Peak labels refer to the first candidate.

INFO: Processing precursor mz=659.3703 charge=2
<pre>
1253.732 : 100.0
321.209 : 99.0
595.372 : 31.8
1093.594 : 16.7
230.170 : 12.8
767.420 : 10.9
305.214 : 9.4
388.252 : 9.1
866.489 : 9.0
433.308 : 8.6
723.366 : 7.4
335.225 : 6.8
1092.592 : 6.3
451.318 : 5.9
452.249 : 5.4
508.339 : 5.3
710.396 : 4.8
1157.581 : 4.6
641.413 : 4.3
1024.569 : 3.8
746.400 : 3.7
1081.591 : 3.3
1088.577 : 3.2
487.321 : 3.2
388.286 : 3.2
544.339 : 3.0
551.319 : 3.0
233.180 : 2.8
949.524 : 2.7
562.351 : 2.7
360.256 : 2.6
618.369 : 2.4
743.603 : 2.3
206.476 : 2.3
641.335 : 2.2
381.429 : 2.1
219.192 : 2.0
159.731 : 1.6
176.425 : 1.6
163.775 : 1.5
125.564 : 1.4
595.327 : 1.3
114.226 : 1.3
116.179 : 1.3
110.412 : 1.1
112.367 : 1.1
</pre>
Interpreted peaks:
| m/z | ion |
|---|---|
| 305.214 | intact tag |
| 433.308 | y1-H2O |
| 451.318 | y1 |
| 452.249 | b1 |
| 487.321 | b2-CH4SO |
| 508.339 | y2 |
| 544.339 | b3-CH4SO |
| 551.319 | b2 |
| 595.372 | y3 |
| 710.396 | y4 |
| 723.366 | b4 |
| 746.400 | b5-CH4SO |
| 767.420 | y5 |
| 866.489 | y6 |
Peptide candidates:
#1 (tmtpro)-M(ox)VGN(deam)SGK(tmtpro), probability 0.99
Elemental formula: C43[13C]14H98N10[15N]4O18S
Calculated monoisotopic mass: 1316.7255 Da
Bond coverage: 6 of 6
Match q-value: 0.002
From protein: Protein-L-isoaspartate(D-aspartate) O-methyltransferase (Pcmt1, P23506)
Position in protein: 99-105

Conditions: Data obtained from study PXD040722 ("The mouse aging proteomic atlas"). The sample was sourced from Mus musculus. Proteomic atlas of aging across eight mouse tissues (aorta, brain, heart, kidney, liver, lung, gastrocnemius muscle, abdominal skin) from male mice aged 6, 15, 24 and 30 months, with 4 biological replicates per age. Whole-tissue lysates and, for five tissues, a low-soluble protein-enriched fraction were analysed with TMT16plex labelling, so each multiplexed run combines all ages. Sample details: strain: C57BL/6J; genotype: wild type; mixed in run: ages 6, 15, 24 and 30 months. The digestion used trypsin. Measurements were performed with Orbitrap Fusion Lumos as the instrument.